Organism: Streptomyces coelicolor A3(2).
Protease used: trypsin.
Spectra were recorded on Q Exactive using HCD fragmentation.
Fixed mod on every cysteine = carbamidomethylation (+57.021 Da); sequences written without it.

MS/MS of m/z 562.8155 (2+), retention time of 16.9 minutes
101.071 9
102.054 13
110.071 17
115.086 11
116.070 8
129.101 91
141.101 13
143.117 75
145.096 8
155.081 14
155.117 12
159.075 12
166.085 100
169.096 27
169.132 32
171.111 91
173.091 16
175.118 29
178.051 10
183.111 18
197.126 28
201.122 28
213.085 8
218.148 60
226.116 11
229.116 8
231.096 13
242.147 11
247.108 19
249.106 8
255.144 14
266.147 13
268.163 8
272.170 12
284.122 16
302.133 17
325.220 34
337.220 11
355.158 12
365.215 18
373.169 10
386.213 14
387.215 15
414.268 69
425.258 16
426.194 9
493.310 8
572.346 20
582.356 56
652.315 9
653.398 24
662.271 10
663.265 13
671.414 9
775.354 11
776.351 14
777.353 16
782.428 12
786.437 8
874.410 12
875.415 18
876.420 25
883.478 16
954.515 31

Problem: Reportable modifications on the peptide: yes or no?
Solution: No, there is none to report.

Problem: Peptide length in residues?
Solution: Number of residues: 12.

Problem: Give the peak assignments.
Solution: {"171.111": "b2", "143.117": "a2", "414.268": "y4", "218.148": "y2", "582.356": "y6", "325.220": "internal PVK", "954.515": "y10", "201.122": "y2-NH3", "653.398": "y7", "365.215": "internal PAPV", "302.133": "internal ATE", "284.122": "internal ATE-H2O", "883.478": "y9", "266.147": "internal PAP", "102.054": "imm E", "782.428": "y8", "242.147": "b3", "373.169": "internal AATE", "268.163": "internal APV", "493.310": "internal PAPVK"}

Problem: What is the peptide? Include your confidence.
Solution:
1. VAATEAPAPVKA, confident, 99%

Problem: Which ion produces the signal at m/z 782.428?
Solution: Identity of m/z 782.428: y8 - the last 8 residues (EAPAPVKA), charge 1+.